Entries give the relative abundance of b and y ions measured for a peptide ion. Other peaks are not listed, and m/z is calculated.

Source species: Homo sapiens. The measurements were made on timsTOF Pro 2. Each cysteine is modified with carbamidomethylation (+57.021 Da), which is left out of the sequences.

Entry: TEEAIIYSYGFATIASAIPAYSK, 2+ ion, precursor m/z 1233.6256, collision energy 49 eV
mz:360.1401 ab:41 = b3
mz:397.2082 ab:71 = y3
mz:431.1772 ab:35 = b4
mz:468.2453 ab:16 = y4
mz:544.2613 ab:96 = b5
mz:565.2980 ab:100 = y5
mz:657.3454 ab:40 = b6
mz:678.3821 ab:69 = y6
mz:820.4087 ab:34 = b7
mz:836.4512 ab:40 = y8
mz:907.4407 ab:55 = b8
mz:907.4883 ab:44 = y9
mz:1020.5724 ab:59 = y10
mz:1121.6201 ab:12 = y11
mz:1127.5255 ab:29 = b10
mz:1192.6572 ab:27 = y12
mz:1274.5940 ab:14 = b11
mz:1339.7256 ab:14 = y13
mz:1396.7471 ab:26 = y14
mz:1446.6787 ab:31 = b13
mz:1559.8104 ab:26 = y15
mz:1630.7999 ab:35 = b15
mz:1646.8424 ab:12 = y16

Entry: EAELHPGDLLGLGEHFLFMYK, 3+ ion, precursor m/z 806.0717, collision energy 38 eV
mz:330.1296 ab:20 = b3
mz:441.2166 ab:57 = y3
mz:493.2519 ab:92 = y7^2
mz:580.2725 ab:90 = b5
mz:642.8259 ab:20 = y10^2
mz:671.3367 ab:76 = y11^2
mz:849.3737 ab:98 = b8
mz:914.9650 ab:100 = b17^2
mz:918.9713 ab:25 = y16^2
mz:985.4964 ab:22 = y7
mz:988.4993 ab:73 = b18^2
mz:1044.0427 ab:100 = y18^2
mz:1054.0195 ab:20 = b19^2
mz:1075.5419 ab:22 = b10
mz:1108.5641 ab:43 = y19^2
mz:1114.5391 ab:57 = y8
mz:1171.5604 ab:59 = y9
mz:1341.6660 ab:94 = y11
mz:1431.7114 ab:20 = b14
mz:1567.8341 ab:20 = y13

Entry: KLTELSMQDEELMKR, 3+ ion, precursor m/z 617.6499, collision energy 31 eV
mz:293.1840 ab:70 = b5^2
mz:303.2139 ab:63 = y2
mz:343.2340 ab:30 = b3
mz:403.2155 ab:34 = y6^2
mz:434.2544 ab:48 = y3
mz:460.7289 ab:52 = y7^2
mz:472.2766 ab:29 = b4
mz:524.7582 ab:26 = y8^2
mz:547.3384 ab:100 = y4
mz:585.3607 ab:46 = b5
mz:590.2784 ab:61 = y9^2
mz:633.7945 ab:31 = y10^2
mz:672.3926 ab:23 = b6
mz:676.3810 ab:11 = y5
mz:690.3365 ab:28 = y11^2
mz:754.8578 ab:24 = y12^2
mz:803.4332 ab:22 = b7
mz:805.3817 ab:47 = y13^2
mz:805.4236 ab:22 = y6
mz:920.4506 ab:58 = y7
mz:931.4918 ab:25 = b8
mz:1048.5092 ab:25 = y8
mz:1175.5613 ab:40 = b10
mz:1179.5497 ab:41 = y9
mz:1266.5817 ab:46 = y10
mz:1417.6879 ab:23 = b12

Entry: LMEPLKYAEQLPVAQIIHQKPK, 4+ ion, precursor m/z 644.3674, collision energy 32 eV
mz:244.1656 ab:100 = y2
mz:319.1927 ab:47 = y5^2
mz:432.2767 ab:66 = y7^2
mz:531.8246 ab:56 = y9^2
mz:581.3588 ab:46 = y10^2
mz:629.8851 ab:100 = y11^2
mz:750.4565 ab:53 = y13^2
mz:750.4621 ab:13 = y6
mz:814.9778 ab:42 = y14^2
mz:863.5461 ab:30 = y7
mz:991.6047 ab:56 = y8
mz:1062.6418 ab:48 = y9
mz:1075.5492 ab:29 = b9
mz:1203.6078 ab:30 = b10
mz:1258.7631 ab:13 = y11

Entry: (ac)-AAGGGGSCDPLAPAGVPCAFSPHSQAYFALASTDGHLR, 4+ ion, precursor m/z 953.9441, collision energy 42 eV
mz:242.1135 ab:20 = b3
mz:356.1565 ab:24 = b5
mz:482.2834 ab:78 = y4
mz:660.2406 ab:22 = b8
mz:856.4272 ab:100 = y8
mz:1217.0739 ab:24 = y22^2
mz:1379.1637 ab:40 = y26^2